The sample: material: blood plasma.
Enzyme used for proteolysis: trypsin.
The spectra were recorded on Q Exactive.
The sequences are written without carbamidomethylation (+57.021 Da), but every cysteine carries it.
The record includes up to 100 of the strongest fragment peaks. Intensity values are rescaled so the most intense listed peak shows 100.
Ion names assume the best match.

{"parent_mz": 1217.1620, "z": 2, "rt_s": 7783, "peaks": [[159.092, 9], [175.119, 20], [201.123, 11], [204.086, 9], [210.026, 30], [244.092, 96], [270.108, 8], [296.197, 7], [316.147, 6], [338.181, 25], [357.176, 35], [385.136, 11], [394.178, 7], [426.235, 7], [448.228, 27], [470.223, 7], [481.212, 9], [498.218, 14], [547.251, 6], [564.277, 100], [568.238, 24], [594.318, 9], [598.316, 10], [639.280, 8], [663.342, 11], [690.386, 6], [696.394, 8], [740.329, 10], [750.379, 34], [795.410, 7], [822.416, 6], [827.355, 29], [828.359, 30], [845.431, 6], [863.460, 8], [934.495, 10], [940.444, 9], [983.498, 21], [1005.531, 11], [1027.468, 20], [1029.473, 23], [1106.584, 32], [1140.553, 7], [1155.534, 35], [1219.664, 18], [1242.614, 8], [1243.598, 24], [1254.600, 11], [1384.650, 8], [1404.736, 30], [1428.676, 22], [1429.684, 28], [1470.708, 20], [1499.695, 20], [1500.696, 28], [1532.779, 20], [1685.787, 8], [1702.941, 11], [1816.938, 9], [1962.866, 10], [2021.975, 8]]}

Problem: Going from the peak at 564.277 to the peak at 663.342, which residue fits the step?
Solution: Gap 99.065: valine (V), residue mass 99.068.

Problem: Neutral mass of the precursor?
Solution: With 1.00728 as the proton mass, (m/z − 1.00728) × 2 = 2432.309 Da.

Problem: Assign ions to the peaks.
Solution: 175.12 is y1; 338.18 is y2; 564.28 is y4; 663.34 is y5; 750.38 is y6; 863.46 is y7; 934.50 is y8; 1005.53 is y9; 1106.58 is y10; 1219.66 is y11; 1404.74 is y13; 1532.78 is y14; 1816.94 is y17; 547.25 is y4-NH3; 296.20 is b3-H2O

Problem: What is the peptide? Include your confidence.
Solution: LISVGFNGLQGQITAALSVPEYR
Estimated probability: 0.99